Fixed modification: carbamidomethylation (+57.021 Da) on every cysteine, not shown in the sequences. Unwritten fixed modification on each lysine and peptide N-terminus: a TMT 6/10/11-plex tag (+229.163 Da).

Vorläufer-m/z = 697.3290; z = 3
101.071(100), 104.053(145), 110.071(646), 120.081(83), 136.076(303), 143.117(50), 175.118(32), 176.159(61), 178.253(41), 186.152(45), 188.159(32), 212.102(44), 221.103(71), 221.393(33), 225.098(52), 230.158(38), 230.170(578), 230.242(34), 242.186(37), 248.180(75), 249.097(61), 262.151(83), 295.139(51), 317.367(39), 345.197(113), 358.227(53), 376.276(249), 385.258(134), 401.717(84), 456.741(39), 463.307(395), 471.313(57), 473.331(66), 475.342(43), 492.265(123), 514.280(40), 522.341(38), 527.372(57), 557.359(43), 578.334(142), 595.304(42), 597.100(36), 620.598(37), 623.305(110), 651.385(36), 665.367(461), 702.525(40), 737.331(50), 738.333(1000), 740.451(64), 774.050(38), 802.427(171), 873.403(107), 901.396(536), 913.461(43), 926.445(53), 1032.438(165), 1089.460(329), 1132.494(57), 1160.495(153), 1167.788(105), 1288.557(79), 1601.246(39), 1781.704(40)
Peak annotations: 376.276 = y1; 463.307 = y2; 578.334 = y3; 665.367 = y4; 802.427 = y5; 401.717 = y5++; 873.403 = y13++; 345.197 = b1; 492.265 = b2; 623.305 = b3; 738.333 = b4; 901.396 = b5; 1032.438 = b6; 1089.460 = b7; 1160.495 = b8; 1288.557 = b9; 913.461 = y6-NH3; 456.741 = y6-H2O++; 1132.494 = a8; 225.098 = int HS; 101.071 = imm Q; 104.053 = imm M; 110.071 = imm H; 120.081 = imm F; 136.076 = imm Y; 230.170 = tag ion
Rank 1: DFMDYMGAQHSDSK 99%
Elemental formula: C84[13C]8H138N20[15N]2O29S2
Monoisotopic mass: 2088.9651 Da
Error: +0.1 ppm
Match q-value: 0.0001

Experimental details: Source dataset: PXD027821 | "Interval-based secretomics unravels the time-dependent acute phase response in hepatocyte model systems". The sample originates from Homo sapiens. Protein cleavage by trypsin. Recorded on Q Exactive.